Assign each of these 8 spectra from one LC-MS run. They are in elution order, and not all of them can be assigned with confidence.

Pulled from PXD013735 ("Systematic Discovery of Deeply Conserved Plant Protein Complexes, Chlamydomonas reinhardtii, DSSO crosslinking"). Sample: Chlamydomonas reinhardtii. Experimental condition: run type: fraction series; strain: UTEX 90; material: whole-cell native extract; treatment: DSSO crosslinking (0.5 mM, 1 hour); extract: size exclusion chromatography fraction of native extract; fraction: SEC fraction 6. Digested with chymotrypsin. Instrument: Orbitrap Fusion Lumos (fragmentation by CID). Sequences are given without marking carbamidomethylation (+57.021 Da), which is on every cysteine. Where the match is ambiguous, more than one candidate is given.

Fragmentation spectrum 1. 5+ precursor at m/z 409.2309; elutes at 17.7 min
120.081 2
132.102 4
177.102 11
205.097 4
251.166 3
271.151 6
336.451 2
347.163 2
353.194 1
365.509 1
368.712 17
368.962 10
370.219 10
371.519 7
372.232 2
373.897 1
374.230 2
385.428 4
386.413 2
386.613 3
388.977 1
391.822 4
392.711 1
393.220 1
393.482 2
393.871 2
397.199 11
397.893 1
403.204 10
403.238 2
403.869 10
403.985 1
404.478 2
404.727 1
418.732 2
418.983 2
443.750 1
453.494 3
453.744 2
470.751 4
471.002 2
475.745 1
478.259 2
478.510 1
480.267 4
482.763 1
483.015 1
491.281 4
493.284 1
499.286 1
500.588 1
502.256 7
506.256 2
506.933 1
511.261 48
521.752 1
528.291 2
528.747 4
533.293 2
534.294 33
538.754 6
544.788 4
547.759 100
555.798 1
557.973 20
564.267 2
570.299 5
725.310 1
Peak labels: y(1) = 132.102 | y(13)^3+ = 491.281 | y(14)^3+ = 534.294 | y(15)^3+ = 557.973 | b(2) = 271.151 | b(3) = 370.219 | b(5) = 570.299 | b(3)-17 = 353.194 | b(3)-17^2+ = 177.102 | GRKC internal = 502.256
Best hit: RNVAEERAGRKCGGLRVL as its M+1 isotope
Reliability: 0.70

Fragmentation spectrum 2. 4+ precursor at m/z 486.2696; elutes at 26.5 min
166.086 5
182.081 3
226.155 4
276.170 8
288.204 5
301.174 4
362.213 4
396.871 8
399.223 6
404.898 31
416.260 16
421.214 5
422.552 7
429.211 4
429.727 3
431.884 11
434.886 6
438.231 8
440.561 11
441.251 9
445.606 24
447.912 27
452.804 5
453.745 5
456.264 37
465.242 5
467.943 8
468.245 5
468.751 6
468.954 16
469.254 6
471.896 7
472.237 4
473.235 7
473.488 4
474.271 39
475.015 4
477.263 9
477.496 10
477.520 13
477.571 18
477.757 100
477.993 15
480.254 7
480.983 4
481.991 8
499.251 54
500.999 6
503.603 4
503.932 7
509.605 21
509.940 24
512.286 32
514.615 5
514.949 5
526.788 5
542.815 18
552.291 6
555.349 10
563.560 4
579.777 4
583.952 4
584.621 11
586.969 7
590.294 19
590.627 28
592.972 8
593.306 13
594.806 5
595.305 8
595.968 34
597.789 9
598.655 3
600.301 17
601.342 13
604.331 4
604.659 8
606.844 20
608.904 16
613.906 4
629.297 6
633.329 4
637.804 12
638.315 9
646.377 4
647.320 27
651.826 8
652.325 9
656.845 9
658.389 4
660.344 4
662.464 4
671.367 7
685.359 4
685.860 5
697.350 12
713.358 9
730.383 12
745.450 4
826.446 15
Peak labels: y(2) = 288.204 | y(3) = 416.260 | y(5) = 601.342 | y(5)^2+ = 301.174 | y(6) = 730.383 | y(7)^2+ = 429.727 | b(4) = 555.349 | b(9)^2+ = 542.815 | b(9)^3+ = 362.213 | b(10)^2+ = 606.844 | b(10)^3+ = 404.898 | b(11)^2+ = 671.367 | b(11)^3+ = 447.912 | b(13)^3+ = 509.605 | b(14)^3+ = 552.291 | b(15)^3+ = 604.331 | y(6)-17 = 713.358 | y(7)-17^2+ = 421.214 | y(12)-18^2+ = 685.359 | b(8)-18^2+ = 477.263 | b(8)-17^2+ = 477.757 | b(13)^3+ 13C = 509.940 | y(12)-18^2+ 13C = 685.860
Best hit: RRNKSLESLQENAQRL
Reliability: 0.90

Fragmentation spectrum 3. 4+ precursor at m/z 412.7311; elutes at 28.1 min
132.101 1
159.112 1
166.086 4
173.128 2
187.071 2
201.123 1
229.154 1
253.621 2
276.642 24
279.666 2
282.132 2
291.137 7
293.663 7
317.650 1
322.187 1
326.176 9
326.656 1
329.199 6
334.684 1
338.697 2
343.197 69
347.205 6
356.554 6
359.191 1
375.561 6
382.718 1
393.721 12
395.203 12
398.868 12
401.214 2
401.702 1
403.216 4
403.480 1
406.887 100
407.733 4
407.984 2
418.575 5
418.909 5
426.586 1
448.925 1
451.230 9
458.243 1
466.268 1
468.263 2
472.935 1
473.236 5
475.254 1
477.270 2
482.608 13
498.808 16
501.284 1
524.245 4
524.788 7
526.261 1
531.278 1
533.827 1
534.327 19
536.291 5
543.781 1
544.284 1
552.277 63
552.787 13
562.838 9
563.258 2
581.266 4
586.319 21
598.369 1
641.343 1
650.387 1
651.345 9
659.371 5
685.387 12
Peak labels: y(3) = 395.203 | y(4) = 524.245 | y(5) = 581.266 | y(5)^2+ = 291.137 | y(6)^2+ = 326.656 | b(9)^2+ = 498.808 | b(10)^2+ = 534.327 | b(10)^3+ = 356.554 | b(11)^2+ = 562.838 | b(11)^3+ = 375.561 | b(12)^3+ = 418.575 | y(4)-18^2+ = 253.621 | y(5)-18 = 563.258 | y(5)-18^2+ = 282.132 | y(6)-18^2+ = 317.650 | b(12)^3+ 13C = 418.909
Best hit: AVVRVRPAFAGEGRY
Reliability: 0.90

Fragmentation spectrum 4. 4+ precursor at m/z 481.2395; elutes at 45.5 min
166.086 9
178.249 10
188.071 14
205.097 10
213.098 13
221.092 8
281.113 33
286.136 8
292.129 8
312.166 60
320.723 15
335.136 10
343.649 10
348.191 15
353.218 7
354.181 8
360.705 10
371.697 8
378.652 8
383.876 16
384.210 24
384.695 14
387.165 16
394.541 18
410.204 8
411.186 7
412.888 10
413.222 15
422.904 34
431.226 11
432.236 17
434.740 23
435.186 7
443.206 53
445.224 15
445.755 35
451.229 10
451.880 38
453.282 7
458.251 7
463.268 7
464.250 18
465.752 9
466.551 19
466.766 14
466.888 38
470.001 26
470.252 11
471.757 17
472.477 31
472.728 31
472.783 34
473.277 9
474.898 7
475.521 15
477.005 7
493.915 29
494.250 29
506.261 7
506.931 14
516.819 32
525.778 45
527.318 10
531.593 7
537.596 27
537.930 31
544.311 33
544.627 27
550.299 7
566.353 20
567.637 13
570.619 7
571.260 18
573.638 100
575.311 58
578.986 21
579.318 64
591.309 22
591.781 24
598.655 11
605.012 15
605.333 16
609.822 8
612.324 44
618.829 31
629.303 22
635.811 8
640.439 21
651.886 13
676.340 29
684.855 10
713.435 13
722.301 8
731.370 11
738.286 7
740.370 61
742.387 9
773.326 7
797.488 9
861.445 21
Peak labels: y(2) = 213.098 | y(3) = 312.166 | y(4) = 443.206 | y(5) = 571.260 | y(5)^2+ = 286.136 | y(6)^2+ = 343.649 | y(7) = 773.326 | y(7)^2+ = 387.165 | b(6)^2+ = 354.181 | b(9)^2+ = 525.778 | b(10)^2+ = 575.311 | b(10)^3+ = 383.876 | b(11)^2+ = 618.829 | b(11)^3+ = 412.888 | b(12)^2+ = 676.340 | b(12)^3+ = 451.229 | b(13)^2+ = 740.370 | b(13)^3+ = 493.915 | b(14)^3+ = 537.596 | b(15)^3+ = 570.619 | y(6)-17^2+ = 335.136 | y(7)-17^2+ = 378.652 | b(11)-18^2+ = 609.822 | b(13)-18^2+ = 731.370 | b(11)^3+ 13C = 413.222 | b(13)^3+ 13C = 494.250 | b(14)^3+ 13C = 537.930
Best hit: NGREHIPVFVSDQMVGH
Reliability: 0.99

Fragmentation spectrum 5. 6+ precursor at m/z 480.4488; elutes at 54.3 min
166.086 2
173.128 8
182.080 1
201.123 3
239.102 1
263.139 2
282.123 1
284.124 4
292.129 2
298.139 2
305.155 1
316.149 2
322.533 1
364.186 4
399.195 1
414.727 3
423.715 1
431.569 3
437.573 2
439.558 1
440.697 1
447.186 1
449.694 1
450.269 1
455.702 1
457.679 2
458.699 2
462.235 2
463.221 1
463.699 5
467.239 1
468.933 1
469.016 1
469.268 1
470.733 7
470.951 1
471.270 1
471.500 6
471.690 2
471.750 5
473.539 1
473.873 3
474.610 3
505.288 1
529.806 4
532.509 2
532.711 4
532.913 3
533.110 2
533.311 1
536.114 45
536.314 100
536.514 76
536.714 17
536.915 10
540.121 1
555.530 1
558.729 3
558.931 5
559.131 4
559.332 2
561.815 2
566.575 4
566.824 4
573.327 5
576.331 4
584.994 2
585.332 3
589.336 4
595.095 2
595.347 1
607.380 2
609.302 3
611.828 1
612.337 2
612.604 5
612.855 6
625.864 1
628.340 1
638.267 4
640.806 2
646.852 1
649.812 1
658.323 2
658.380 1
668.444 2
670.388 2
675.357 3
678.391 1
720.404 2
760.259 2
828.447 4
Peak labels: y(1) = 182.080 | y(9)^2+ = 576.331 | y(10)^2+ = 625.864 | y(13)^3+ = 536.314 | b(2) = 201.123 | b(14)^3+ = 505.288 | y(5)-17 = 678.391 | a(2) = 173.128
Best hit: SITKAIDNIKVSKDLVTNLQKTRKY as its M+1 isotope
Reliability: 0.35

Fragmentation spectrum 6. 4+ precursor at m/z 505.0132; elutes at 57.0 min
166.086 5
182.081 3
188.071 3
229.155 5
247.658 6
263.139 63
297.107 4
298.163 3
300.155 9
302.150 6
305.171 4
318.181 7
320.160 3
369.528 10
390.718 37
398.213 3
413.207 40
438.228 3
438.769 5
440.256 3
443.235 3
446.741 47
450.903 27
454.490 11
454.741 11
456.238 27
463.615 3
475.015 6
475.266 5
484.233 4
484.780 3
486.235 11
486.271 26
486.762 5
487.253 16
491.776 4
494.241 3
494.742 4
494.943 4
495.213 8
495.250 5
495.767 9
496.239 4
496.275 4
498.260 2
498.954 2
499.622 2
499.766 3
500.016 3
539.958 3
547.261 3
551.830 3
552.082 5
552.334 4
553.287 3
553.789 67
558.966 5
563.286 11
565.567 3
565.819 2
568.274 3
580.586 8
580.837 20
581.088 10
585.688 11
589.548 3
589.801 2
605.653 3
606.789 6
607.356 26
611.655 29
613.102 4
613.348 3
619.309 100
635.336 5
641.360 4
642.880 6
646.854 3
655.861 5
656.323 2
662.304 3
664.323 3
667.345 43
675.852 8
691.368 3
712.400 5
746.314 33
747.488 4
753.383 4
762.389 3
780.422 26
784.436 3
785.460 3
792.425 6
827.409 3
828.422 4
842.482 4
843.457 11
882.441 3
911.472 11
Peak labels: y(7)^2+ = 398.213 | y(8)^2+ = 446.741 | y(8)^3+ = 298.163 | y(10)^2+ = 553.789 | y(10)^3+ = 369.528 | y(11)^2+ = 619.309 | y(11)^3+ = 413.207 | y(12)^2+ = 675.852 | y(12)^3+ = 450.903 | b(4) = 568.274 | b(5) = 667.345 | b(6) = 780.422 | b(6)^2+ = 390.718 | b(7) = 911.472 | b(7)^2+ = 456.238 | b(9)^2+ = 563.286 | y(8)-17^2+ = 438.228 | y(9)-18^2+ = 495.250
Best hit: KYFEVIMVDPAHNAIRN
Reliability: 0.90

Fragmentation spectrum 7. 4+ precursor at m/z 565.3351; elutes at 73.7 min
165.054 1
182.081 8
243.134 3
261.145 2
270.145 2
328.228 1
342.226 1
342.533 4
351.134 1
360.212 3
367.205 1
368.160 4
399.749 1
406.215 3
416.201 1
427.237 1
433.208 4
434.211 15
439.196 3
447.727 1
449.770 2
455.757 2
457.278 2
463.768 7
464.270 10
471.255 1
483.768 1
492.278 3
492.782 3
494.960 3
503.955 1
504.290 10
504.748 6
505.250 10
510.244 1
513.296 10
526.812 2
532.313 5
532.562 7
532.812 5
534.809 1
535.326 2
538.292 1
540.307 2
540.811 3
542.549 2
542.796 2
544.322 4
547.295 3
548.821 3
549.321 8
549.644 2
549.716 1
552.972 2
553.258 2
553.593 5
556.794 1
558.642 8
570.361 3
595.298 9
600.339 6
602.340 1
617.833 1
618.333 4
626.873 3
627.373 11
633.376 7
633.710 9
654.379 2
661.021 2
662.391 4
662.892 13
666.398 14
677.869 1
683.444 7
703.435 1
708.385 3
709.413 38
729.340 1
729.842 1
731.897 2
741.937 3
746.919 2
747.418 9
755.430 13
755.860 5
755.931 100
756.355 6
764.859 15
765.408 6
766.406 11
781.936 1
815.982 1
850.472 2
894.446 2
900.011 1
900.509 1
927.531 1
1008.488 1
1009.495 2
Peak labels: nothing assigned
Best hit: unknown

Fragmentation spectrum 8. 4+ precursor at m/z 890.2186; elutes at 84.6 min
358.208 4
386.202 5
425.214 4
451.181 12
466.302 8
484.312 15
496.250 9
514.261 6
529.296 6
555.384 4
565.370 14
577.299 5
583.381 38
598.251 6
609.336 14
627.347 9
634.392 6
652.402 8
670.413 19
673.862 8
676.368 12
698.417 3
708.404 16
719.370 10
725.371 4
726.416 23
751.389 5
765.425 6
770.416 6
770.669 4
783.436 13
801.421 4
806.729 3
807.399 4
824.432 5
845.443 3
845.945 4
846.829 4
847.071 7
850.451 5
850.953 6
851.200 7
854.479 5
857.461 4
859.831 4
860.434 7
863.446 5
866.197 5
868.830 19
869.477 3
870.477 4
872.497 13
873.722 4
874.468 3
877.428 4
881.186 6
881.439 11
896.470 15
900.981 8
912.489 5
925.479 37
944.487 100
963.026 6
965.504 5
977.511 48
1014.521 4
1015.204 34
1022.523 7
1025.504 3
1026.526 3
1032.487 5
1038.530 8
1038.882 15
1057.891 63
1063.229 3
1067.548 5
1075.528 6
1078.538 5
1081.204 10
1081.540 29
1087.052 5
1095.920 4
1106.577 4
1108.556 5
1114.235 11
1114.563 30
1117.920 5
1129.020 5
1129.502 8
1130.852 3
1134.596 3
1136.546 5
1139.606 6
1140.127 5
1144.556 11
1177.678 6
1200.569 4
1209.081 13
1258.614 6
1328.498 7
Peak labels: y(11)^2+ = 673.862 | y(23)^3+ = 896.470 | y(24)^3+ = 925.479 | y(25)^3+ = 944.487 | y(26)^3+ = 977.511 | y(27)^3+ = 1015.204 | y(28)^3+ = 1038.882 | y(29)^3+ = 1057.891 | y(32)^4+ = 850.451 | b(5) = 386.202 | b(7) = 514.261 | b(8) = 627.347 | b(9) = 726.416 | b(10) = 783.436 | y(18)-17^2+ = 1087.052 | b(6)-18 = 425.214 | b(7)-18 = 496.250 | b(8)-18 = 609.336 | b(9)-18 = 708.404 | b(10)-18 = 765.425 | a(5) = 358.208 | a(9) = 698.417
Best hit: SAGGIGALVGSPADLTLIRM(ox)QADATLPVEQRRNY as its M+1 isotope
Reliability: 0.60